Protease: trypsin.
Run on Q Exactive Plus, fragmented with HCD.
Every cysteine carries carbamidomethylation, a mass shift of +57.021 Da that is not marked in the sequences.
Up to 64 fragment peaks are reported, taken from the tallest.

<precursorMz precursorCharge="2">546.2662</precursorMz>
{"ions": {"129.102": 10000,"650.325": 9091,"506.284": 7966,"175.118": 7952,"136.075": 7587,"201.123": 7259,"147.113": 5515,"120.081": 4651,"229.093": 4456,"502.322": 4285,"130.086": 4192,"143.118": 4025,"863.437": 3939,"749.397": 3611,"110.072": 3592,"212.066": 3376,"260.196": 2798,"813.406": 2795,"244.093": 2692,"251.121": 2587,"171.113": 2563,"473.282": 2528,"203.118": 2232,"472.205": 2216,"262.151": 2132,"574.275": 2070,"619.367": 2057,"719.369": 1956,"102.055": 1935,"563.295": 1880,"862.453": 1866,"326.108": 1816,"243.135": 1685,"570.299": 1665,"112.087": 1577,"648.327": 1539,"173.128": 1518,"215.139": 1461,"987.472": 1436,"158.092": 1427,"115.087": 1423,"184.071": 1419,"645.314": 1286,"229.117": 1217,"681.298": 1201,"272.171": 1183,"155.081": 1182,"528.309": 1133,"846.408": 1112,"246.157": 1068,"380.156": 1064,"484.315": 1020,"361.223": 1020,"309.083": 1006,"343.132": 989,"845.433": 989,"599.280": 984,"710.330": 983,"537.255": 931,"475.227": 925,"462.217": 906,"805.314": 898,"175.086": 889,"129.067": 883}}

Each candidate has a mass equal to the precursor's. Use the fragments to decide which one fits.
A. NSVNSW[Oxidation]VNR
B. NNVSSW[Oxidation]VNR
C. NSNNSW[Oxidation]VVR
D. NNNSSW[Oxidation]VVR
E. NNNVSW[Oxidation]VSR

E, i.e. NNNVSW[Oxidation]VSR. b and y ions matched: 1 for A, 3 for B, 1 for C, 5 for D and 9 for E.

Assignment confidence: 0.90
Labelled peaks: 112.09 [R-NH3 immonium], 158.09 [y1-NH3], 175.12 [y1], 212.07 [b2-NH3], 229.09 [b2], 262.15 [y2], 326.11 [b3-NH3], 343.13 [b3], 361.22 [y3], 537.26 [precursor-H2O^2], 563.30 [y4], 650.33 [y5], 749.40 [y6], 845.43 [y7-H2O], 846.41 [y7-NH3], 863.44 [y7]